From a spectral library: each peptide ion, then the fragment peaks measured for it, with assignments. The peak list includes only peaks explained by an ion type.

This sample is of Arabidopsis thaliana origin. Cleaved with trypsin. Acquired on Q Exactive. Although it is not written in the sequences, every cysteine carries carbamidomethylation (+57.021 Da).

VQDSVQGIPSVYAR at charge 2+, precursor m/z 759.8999
412.179 <16.8>[b4-H2O+]  430.196 <9.8>[b4+]  511.244 <5.2>[b5-H2O+]  529.263 <5.1>[b5+]  595.316 <4.3>[y5+]  675.349 <4.4>[y6-NH3+]  692.376 <100.0>[y6+]  805.444 <13.5>[y7+]
862.490 <69.9>[y8+]  973.512 <7.9>[y9-NH3+]  990.541 <85.9>[y9+]  1089.606 <25.9>[y10+]  1176.632 <28.2>[y11+]  1291.668 <88.6>[y12+]
Assignment confidence: very strong

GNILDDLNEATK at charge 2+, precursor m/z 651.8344
448.242 <9.5>[y4+]  562.286 <7.9>[y5+]  675.370 <15.8>[y6+]  790.401 <24.9>[y7+]  905.425 <100.0>[y8+]  1018.508 <97.5>[y9+]
Assignment confidence: very strong